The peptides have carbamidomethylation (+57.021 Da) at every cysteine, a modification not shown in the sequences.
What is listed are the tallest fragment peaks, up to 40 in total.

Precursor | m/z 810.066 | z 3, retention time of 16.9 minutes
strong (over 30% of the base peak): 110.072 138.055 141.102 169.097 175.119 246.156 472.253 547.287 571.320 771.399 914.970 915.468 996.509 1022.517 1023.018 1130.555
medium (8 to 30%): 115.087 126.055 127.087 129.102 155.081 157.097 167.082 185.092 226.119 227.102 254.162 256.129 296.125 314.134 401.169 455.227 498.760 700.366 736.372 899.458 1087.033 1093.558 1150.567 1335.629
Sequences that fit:
1. APSESQPRPQEAGPPQAEVPEAR (0.99)
Intensity explained: 88%
Bonds covered: 13 of 22
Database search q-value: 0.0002
Neutral mass: 2427.176 Da
Residues whose order the peaks leave open: A1-P2, S5-Q6, P7-G13, P20-E21
Marked peaks: {"y9": 996.509, "y2": 246.156, "y17 2+ 13C": 915.468, "y17 2+": 914.970, "y10 2+": 547.287, "a2": 141.102, "y4": 472.253, "y7": 771.399, "y21 2+": 1130.555, "y5": 571.320, "y19 2+ 13C": 1023.018, "b2": 169.097, "y1": 175.119, "y19 2+": 1022.517, "b13": 1335.629, "QP internal": 226.119, "y6": 700.366, "y4-NH3": 455.227, "GP internal": 155.081, "y8": 899.458, "y20 2+": 1087.033, "PS-H2O internal": 167.082, "y10": 1093.558, "PSE internal": 314.134, "PS internal": 185.092, "PSE-H2O internal": 296.125, "GP-CO internal": 127.087, "PS-CO internal": 157.097, "PSES internal": 401.169, "PE internal": 227.102, "PR internal": 254.162, "y9 2+": 498.760, "b3": 256.129}

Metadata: Proteins were subjected to digestion with trypsin. Setup: Q Exactive, HCD.